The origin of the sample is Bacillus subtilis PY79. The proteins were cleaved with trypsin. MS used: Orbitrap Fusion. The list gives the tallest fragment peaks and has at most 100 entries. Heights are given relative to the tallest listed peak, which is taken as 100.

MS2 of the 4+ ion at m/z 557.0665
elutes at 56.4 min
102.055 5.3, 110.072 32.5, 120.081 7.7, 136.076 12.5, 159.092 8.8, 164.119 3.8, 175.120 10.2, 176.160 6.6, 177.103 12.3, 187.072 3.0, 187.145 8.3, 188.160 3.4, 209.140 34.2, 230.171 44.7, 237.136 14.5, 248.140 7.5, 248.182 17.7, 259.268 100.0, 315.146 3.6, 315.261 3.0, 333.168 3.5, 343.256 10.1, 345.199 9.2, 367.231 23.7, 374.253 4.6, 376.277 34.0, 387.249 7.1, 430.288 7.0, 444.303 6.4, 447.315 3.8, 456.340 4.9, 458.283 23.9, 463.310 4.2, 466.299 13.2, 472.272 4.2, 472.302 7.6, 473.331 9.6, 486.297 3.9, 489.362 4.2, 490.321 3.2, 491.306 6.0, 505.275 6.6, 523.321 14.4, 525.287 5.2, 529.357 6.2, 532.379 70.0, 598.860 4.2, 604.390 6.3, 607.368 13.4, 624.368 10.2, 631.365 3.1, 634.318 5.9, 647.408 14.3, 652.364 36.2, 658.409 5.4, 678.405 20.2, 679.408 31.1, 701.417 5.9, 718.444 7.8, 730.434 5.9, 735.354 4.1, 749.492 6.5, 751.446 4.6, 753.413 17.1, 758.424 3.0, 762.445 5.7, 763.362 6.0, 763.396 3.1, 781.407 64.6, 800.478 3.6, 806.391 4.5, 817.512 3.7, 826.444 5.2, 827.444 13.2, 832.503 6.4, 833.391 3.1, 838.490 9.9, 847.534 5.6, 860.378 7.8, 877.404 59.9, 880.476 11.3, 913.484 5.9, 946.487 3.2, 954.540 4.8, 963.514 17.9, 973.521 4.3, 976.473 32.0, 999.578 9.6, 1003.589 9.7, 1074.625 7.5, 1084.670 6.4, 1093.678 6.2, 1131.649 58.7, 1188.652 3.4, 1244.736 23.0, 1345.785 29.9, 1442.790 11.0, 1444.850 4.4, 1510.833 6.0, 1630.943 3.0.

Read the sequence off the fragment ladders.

Taking the precursor at m/z 557.0665 with its charge of 4+, we get a neutral mass of 2224.237 Da.

y series, C-terminal residue first, counted from water plus a proton (19.018):
y1 175.120: +156.102 = R
y2 532.379: +357.259 = K(+229.16)
y3 647.408: +115.029 = a gap consistent with D
y4 718.444: +71.036 = A
y5 817.512: +99.068 = V
y6 1003.589: +186.077 = W
y7 1074.625: +71.036 = A
y8 1131.649: +57.024 = G
y9 1244.736: +113.087 = L/I
y10 1345.785: +101.049 = T
y11 1444.850: +99.065 = V
Last y ion to whole peptide (MH+): 780.39 = an unread stretch

Here is the b series, read from the N-terminus and starting from a proton (1.007):
b1 367.231: +366.224 = H with the terminal +229.16
b2 466.299: +99.068 = V
b3 523.321: +57.022 = G
b4 652.364: +129.043 = E
b5 781.407: +129.043 = E
b6 880.476: +99.069 = V

Sequence with mass gaps: [+229.1629]-HVGEEVTLGAWVA<115.029>K[+229.1629]R. Each L may be isoleucine.

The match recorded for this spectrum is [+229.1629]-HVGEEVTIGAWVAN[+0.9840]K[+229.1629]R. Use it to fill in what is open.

Gap 115.029 -> N[+0.9840] (115.027)
Peptide mass: 2224.237 Da (calculated).

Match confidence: 99%
Peak assignments: Imm-E (102.055); Imm-H (110.072); Imm-W (159.092); y1 (175.120); whole tag (230.171); int. GAW (315.146); b1 (367.231); b2 (466.299); b3 (523.321); y2 (532.379); a4 (624.368); y3 (647.408); b4 (652.364); y4-NH3 (701.417); y4 (718.444); a5 (753.413); b5-H2O (763.396); b5 (781.407); y5-NH3 (800.478); y5 (817.512); b6 (880.476); b7-H2O (963.514); y6 (1003.589); y7 (1074.625); y8 (1131.649); y9 (1244.736); y10 (1345.785); y11 (1444.850)